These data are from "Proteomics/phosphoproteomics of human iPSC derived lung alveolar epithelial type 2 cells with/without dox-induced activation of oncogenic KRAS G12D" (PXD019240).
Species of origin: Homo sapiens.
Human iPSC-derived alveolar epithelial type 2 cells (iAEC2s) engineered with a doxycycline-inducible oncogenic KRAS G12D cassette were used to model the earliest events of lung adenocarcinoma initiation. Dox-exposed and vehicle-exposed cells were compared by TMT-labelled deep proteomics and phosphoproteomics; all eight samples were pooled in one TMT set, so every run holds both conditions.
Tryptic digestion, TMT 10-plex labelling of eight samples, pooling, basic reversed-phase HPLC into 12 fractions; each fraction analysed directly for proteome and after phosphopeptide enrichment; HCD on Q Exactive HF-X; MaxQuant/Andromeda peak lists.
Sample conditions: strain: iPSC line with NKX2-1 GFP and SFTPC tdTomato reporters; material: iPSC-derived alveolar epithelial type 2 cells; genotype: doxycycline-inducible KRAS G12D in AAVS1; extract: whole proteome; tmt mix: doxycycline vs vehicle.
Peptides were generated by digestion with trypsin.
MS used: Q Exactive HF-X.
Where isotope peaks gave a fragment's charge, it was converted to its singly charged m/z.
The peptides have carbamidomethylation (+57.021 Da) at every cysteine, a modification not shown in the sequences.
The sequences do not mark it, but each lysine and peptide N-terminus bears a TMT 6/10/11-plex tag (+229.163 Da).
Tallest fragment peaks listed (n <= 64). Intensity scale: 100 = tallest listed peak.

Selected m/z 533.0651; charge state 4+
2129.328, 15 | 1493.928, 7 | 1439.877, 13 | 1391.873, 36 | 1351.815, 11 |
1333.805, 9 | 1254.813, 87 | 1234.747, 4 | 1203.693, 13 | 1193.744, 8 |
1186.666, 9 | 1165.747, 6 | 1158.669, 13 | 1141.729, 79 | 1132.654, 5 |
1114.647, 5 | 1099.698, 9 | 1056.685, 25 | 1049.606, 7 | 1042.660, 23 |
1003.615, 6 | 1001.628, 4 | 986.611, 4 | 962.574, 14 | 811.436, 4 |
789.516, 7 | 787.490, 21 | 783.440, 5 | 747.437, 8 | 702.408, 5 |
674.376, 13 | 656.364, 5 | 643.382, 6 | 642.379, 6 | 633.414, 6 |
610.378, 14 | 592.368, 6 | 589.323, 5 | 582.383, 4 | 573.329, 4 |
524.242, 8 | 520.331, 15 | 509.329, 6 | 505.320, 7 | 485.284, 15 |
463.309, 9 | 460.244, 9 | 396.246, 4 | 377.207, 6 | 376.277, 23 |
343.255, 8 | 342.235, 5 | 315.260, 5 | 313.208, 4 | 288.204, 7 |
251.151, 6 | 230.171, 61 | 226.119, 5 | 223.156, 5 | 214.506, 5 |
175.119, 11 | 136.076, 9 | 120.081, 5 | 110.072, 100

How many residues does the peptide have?
15 residues in total.

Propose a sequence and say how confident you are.
M[Oxidation]M[Oxidation]LTHLVVRPGLGSK
Match confidence: almost certain, 99%
Alternatives: none close

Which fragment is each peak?
110.07 imm H; 223.16 y2-H2O 2+; 230.17 whole tag; 251.15 int(HL); 376.28 y1; 377.21 b1; 460.24 b2-CH4SO; 463.31 y2; 520.33 y3; 524.24 b2; 573.33 b3-CH4SO; 633.41 y4; 674.38 b4-CH4SO; 787.49 y6; 811.44 b5-CH4SO; 1042.66 y8; 1141.73 y9; 1186.67 b8; 1254.81 y10; 1391.87 y11